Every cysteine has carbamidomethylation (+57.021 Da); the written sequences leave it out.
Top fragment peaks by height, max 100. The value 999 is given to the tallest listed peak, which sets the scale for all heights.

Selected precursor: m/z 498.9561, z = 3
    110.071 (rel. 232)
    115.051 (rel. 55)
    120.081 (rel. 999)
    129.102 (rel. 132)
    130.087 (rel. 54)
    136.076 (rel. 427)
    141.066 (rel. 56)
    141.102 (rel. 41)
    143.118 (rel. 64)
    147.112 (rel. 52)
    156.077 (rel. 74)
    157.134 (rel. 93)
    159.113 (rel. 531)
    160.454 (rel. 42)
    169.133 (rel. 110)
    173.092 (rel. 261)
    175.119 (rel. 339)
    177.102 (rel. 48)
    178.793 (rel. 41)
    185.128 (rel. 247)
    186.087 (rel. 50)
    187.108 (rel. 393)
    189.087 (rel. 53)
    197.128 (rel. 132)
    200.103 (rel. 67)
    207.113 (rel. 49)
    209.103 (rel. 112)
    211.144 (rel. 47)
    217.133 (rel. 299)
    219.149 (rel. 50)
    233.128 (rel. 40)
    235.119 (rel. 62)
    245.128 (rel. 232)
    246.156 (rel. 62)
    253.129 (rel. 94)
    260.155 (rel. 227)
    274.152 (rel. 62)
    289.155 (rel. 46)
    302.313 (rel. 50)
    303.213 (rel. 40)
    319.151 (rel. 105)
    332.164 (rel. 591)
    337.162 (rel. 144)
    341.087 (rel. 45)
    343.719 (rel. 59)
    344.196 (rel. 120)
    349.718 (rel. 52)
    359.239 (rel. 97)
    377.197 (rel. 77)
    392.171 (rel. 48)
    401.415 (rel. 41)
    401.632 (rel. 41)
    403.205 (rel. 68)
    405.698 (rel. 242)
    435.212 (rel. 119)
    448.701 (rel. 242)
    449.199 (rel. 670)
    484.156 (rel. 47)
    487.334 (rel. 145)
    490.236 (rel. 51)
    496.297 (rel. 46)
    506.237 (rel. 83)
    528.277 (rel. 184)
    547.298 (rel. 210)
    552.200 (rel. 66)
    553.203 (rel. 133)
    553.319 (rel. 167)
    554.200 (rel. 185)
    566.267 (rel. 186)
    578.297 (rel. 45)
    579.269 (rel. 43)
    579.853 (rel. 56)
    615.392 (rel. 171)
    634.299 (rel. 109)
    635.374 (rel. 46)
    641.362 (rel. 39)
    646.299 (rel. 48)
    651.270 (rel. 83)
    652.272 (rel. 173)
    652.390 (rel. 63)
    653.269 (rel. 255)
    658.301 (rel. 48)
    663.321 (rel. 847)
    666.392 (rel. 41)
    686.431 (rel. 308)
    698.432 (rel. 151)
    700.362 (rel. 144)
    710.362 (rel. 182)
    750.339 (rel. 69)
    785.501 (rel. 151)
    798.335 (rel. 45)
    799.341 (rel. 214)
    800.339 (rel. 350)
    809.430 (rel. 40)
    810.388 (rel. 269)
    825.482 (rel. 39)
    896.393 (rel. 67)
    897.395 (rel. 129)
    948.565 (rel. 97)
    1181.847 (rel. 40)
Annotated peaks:
Imm-Y 136.076
y_1 175.119
y_6 686.431
Imm-H 110.071
b_5 547.298
b_6 710.362
y_5 615.392
y_7 785.501
y_4 487.334
b_3 337.162
b_2 209.103
b_3-H2O 319.151
y_8 948.565
b_5++ 274.152
y_6++ 343.719
y_10++ 579.853
y_11-NH3++ 635.374
b_7 809.430
y_2 303.213
Top candidate: HAQPIYVAQALKR - very strong
Formula: C68H111N21O17; Calculated mass: 1493.8467 Da; Mass error: -0.1 ppm; Intensity explained: 20%; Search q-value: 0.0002; Protein: Mannosyltransferase 1, CMT1 (A0A0F7SF22); Neutral mass: 1493.846 Da; Order not shown by the fragments: H1-A2, P4-I5, A10-L11
Further peaks fit a co-eluting peptide: VPFVCGCR/2 at m/z 497.73, with b_2 197.128, b_3 344.196, y_3 392.171, y_4 552.200, y_5 651.270, y_6 798.335

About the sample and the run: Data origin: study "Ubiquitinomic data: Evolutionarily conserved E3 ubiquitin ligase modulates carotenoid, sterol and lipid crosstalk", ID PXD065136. The origin of the sample is Phaffia rhodozyma. Sample details: strain: CBS 6938; genotype: wild type; material: cells; time: 12 h culture; extract: K-ε-GG ubiquitin remnant peptide enrichment. The peptides result from digestion with trypsin. Spectra from Q Exactive HF-X, fragmentation method HCD.